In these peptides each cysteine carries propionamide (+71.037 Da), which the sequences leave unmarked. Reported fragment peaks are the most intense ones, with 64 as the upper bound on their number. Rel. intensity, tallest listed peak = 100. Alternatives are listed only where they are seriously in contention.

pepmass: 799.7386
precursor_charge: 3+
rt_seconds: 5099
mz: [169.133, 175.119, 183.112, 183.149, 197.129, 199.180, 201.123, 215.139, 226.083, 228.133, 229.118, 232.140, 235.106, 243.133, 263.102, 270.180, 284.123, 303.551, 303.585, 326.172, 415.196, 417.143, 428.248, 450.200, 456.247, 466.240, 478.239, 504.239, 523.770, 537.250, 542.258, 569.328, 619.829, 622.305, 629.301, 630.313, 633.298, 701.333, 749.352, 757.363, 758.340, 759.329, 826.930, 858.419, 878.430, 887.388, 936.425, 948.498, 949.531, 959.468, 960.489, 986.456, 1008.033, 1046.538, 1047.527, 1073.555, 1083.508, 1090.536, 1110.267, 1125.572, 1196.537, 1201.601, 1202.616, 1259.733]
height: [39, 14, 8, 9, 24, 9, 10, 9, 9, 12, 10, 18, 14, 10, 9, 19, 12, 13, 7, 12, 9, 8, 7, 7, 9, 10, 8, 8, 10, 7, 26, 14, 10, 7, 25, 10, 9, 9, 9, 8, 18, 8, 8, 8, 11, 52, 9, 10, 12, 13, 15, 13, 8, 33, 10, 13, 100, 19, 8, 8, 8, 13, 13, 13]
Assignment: AGVEVLFNELEIPVEEYSFGR, confident
Modified residues: none | Formula: C110H165N25O35 | Monoisotopic mass: 2396.1900 Da | Precursor mass error: +1.7 ppm | Matched intensity: 38% | Cleavages seen: 12 of 20 | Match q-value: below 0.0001 | Source protein: Myosin IB (MYO1B, A0ABI0NT79) | Protein positions: 733-753 | Neutral mass: 2396.194 Da | Order taken from the database: A1-V3, E4-V5, F7-E11, S18-F19
Assigned peaks: 1083.508 -> y9; 887.388 -> y7; 542.258 -> y9++; 629.301 -> y5; 758.340 -> y6; 232.140 -> y2; 175.119 -> y1; 569.328 -> b6; 1201.601 -> b11; 986.456 -> y8; 326.172 -> internal-PVE; 228.133 -> b3; 466.240 -> y4; 456.247 -> b5; 428.248 -> a5
Likely co-fragmented peptide: GHHVAQLDPLGILDADLDSSVPADIISSTDK, 4+, precursor 800.66. Ions: 537.250 -> y5; 630.313 -> b6; 858.419 -> b8; 1046.538 -> y10; 1125.572 -> b11

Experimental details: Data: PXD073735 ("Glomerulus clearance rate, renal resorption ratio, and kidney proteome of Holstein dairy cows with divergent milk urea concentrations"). The specimen is from Bos taurus. Sample conditions: strain: German Holstein; material: kidney cortex and medulla; medium: total mixed ration, 15% crude protein. Proteins were digested with trypsin. MS instrument: Q Exactive HF.